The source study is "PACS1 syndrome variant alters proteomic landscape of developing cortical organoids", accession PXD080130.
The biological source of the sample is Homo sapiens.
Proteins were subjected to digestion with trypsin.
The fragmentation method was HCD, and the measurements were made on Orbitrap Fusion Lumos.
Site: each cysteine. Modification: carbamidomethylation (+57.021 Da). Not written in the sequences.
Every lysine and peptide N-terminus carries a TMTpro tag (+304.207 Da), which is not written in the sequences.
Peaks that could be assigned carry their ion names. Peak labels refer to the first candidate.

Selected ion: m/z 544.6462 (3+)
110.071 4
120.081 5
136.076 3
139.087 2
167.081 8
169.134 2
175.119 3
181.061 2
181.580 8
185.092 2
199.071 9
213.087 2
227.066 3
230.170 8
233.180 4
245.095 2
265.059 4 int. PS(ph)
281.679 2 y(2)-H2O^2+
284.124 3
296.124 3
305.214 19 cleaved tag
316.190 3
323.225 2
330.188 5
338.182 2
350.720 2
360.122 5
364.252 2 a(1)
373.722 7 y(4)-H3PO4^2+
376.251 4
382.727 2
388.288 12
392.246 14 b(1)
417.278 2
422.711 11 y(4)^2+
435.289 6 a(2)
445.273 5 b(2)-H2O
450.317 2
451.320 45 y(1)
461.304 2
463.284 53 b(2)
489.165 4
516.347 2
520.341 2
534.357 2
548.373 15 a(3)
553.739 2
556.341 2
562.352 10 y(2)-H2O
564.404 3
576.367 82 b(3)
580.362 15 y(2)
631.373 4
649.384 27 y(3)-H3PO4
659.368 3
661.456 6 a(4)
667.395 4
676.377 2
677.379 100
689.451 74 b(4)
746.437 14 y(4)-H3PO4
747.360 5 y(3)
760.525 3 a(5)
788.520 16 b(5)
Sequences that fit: {"SAILVPS(ph)EK": "99%"}
Modified residues: phosphorylation on S7; Formula: C58[13C]14H125N12[15N]4O23P; Calculated monoisotopic mass: 1630.9192 Da; Share of listed intensity explained: 64%; Bond coverage: 8 of 8; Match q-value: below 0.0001; Protein's organism: Homo sapiens; Observed mass: 1630.917 Da